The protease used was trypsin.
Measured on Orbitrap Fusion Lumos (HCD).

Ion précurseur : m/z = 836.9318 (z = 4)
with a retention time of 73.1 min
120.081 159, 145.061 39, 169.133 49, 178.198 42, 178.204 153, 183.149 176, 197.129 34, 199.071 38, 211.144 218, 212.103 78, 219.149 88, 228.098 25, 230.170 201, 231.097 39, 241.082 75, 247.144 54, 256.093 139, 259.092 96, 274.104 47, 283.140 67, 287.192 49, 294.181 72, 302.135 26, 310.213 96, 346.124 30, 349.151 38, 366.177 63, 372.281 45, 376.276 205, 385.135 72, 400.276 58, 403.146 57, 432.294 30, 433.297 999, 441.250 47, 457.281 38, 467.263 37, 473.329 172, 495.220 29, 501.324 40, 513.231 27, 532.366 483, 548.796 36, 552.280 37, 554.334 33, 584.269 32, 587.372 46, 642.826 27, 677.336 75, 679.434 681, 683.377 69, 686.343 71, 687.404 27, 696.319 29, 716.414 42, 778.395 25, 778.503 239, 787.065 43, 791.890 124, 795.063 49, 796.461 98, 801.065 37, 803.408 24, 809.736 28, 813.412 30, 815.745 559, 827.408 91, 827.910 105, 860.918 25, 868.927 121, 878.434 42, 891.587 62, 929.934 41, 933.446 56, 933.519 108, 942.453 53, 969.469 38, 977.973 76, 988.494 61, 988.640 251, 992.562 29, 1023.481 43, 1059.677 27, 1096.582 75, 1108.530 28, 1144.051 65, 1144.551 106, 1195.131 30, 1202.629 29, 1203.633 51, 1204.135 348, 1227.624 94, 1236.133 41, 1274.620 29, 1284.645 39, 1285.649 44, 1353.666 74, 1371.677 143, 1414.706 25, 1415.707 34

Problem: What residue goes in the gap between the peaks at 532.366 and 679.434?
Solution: The gap is 147.068, which matches phenylalanine (F), residue mass 147.068.

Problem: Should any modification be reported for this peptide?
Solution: Yes, a TMT 6/10/11-plex tag on K29.

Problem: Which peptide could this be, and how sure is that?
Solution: GSEEPPVFLEIHYMGSPNATEAPLVFVGK(+229.16) [99%]

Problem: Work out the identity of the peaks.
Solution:
ion	m/z
imm. F	120.081
b2	145.061
intact tag	230.170
b3-18	256.093
b3	274.104
internal PNA	283.140
internal PPV	294.181
internal ATE	302.135
internal PLV	310.213
internal SEE	346.124
y1	376.276
b4-18	385.135
b4	403.146
y2	433.297
internal PPVF	441.250
internal PVFL	457.281
internal PNATE	513.231
y3	532.366
internal PPVFL	554.334
internal PNATEA	584.269
y4	679.434
internal PPVFLE	683.377
b7	696.319
y5	778.503
y6	891.587
y7	988.640
y8	1059.677
y20(2+)	1195.131